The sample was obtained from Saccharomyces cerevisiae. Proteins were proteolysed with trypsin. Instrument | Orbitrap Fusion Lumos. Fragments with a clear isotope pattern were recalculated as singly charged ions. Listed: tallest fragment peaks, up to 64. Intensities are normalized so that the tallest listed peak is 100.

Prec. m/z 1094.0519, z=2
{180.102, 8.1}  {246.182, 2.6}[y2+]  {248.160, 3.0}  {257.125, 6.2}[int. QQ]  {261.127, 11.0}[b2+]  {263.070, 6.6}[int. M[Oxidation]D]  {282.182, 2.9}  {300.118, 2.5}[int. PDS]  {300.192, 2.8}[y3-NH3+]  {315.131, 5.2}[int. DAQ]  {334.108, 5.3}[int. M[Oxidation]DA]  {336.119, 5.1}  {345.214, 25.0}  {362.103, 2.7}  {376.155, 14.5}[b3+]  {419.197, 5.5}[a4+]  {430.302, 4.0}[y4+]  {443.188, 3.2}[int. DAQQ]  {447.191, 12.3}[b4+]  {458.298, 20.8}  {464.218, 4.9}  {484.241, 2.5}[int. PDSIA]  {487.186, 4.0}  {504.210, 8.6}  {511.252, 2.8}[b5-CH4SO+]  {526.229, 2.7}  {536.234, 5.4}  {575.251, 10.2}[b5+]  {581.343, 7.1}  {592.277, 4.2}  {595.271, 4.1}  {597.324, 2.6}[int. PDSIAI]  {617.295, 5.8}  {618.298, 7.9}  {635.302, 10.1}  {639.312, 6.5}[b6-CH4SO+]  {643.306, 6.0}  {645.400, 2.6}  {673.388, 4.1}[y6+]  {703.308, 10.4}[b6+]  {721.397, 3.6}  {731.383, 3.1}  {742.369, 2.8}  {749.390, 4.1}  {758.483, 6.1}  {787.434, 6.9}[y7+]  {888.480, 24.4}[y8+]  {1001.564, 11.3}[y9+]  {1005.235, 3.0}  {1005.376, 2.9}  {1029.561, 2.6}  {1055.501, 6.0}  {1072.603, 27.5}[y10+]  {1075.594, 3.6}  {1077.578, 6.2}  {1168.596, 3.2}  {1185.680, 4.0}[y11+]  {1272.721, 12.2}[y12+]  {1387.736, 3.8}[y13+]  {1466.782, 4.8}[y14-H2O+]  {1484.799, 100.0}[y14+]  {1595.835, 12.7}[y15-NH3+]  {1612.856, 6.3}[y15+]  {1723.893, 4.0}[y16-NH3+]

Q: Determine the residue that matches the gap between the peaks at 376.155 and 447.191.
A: The spacing comes out at 71.036. That corresponds to alanine (A), residue mass 71.037.

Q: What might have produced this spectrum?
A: LM[Oxidation]DAQQPDSIAITNQDLAVK
Confidence: near certain, 99%

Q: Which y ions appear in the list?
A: y2, y4, y6, y7, y8, y9, y10, y11, y12, y13, y14 and y15.

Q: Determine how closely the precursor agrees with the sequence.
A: The expected m/z is 1094.0517, making the error +0.2 ppm.